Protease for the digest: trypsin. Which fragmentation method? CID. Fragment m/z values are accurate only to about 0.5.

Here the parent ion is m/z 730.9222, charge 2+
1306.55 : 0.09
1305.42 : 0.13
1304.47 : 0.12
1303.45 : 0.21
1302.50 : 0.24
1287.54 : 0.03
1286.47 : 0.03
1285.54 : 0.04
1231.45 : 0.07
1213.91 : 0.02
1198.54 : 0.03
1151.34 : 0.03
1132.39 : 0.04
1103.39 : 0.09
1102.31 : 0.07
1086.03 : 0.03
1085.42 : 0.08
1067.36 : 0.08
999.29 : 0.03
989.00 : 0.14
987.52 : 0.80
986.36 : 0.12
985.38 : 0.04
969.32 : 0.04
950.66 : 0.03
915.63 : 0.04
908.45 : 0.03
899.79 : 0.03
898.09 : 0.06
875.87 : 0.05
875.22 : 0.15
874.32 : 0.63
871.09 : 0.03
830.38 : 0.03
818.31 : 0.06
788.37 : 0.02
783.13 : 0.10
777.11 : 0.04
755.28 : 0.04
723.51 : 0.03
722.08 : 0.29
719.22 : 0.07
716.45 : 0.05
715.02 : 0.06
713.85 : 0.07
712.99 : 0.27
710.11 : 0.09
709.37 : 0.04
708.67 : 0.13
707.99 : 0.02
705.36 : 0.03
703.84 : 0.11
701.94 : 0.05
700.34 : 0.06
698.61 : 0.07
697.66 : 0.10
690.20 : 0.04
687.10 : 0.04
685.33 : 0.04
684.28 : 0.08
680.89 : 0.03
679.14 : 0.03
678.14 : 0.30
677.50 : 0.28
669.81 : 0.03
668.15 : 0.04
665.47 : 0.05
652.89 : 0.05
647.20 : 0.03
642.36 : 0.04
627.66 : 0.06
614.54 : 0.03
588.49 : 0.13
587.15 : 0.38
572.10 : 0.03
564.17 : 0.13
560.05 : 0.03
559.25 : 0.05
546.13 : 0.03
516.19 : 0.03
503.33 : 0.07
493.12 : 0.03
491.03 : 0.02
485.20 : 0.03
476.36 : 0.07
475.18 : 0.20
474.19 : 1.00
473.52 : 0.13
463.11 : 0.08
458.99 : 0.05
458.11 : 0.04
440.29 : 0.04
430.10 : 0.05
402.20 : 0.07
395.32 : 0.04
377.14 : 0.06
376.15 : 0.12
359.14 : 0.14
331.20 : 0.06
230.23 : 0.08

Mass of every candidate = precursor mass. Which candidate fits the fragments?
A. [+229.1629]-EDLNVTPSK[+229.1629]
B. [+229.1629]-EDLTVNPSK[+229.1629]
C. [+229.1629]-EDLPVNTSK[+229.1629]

C: [+229.1629]-EDLPVNTSK[+229.1629]. How many b and y ions does each candidate match? 11 for A, 10 for B and 14 for C.

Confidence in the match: very high, 99%
Labelled peaks: 359.14 b1, 376.15 y1, 463.11 y2, 474.19 b2, 475.18 b2 iso1, 559.25 a3, 564.17 y3, 587.15 b3, 678.14 y4, 679.14 y4 iso1, 684.28 b4, 685.33 b4 iso1, 722.08 precursor-H2O^2, 783.13 b5, 874.32 y6, 875.22 y6 iso1, 987.52 y7, 1067.36 b8-H2O